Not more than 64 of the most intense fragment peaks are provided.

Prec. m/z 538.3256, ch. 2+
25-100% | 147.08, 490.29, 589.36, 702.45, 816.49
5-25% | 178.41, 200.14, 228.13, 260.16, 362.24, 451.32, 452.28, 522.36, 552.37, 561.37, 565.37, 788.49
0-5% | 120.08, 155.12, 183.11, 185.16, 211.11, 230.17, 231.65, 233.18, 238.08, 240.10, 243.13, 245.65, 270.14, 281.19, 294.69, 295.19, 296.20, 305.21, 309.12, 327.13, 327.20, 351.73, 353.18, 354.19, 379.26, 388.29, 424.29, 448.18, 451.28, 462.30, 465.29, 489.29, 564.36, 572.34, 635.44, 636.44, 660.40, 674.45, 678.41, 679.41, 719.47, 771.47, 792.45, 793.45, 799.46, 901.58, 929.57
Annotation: 147.08 y1 +Q, 260.16 y2 +I, 362.24 b1 +[TMTpro]-G, 490.29 b2 +Q, 589.36 b3 +V, 702.45 b4 +L, 816.49 b5 +N, 929.57 b6 +I, 243.13 y2-NH3, 572.34 b3-NH3, 799.46 b5-NH3, 462.30 a2, 561.37 a3, 674.45 a4, 788.49 a5, 901.58 a6, 200.14 internal-QV-CO, 228.13 internal-QV, 327.20 internal-VLN, 305.21 cleaved tag
Rank 1: [TMTpro]-GQVLNIQ 99%
Modifications: a TMTpro tag on the N-terminus
Formula: C41[13C]7H83N11[15N]2O14
Monoisotopic mass: 1074.6358 Da
Mass error: +0.8 ppm
Share of listed intensity explained: 74%
Bonds covered: 6 of 6
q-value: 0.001
Source protein: Lupus La protein (SSB, P05455)
Position in protein: 135-141
Organism: Homo sapiens
Observed mass: 1074.637 Da
Cleavage: one end was not made by the enzyme
Order not fixed by the main ion series: none

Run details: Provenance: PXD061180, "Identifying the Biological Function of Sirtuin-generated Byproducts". Organism(s): Homo sapiens. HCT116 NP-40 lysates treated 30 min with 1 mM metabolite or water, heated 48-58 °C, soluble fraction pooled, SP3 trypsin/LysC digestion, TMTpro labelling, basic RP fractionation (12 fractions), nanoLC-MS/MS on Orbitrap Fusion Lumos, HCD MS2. Sample details: strain: HCT116; material: cell lysate; extract: soluble fraction after 48-58 °C heat gradient; multiplexed treatments: water control, O-acetyl-ADP-ribose, ADP-ribose, nicotinamide, NAD, AMP (1 mM each). The proteins had been digested by trypsin. Measured on Orbitrap Fusion Lumos (HCD).